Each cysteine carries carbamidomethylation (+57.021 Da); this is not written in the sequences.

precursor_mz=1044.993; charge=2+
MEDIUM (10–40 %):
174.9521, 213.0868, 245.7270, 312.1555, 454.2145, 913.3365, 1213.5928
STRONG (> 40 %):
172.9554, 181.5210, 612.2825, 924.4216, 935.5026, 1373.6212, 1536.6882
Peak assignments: 454.2145 [y3+ +FCK]; 612.2825 [y5+ +SA]; 935.5026 [y8+ +PLI]; 1213.5928 [y10+ +YD]; 1373.6212 [y11+ +C]; 1536.6882 [y12+ +Y]; 924.4216 [y15++ +PDV]; 213.0868 [internal PD]; 312.1555 [internal PDV]
Proposed peptide: GLAPDVYCYDPLISAFCK (fairly confident, 90%)
PTMs: only the fixed ones | Chemical formula: C95H141N21O28S2 | Cleavages seen: 7 of 17 | Residues the ladder does not order: G1-A3, P4-V6, Y9-D10, P11-I13, S14-A15, F16-K18

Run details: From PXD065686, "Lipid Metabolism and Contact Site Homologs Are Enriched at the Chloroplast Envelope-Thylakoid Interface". The biological source of the sample is Lathyrus oleraceus. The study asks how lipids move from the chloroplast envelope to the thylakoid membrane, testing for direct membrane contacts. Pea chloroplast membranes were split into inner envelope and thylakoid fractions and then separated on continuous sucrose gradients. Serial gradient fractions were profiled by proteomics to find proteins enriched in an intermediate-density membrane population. The digesting enzyme was trypsin. Measurements were performed with Orbitrap Eclipse as the instrument.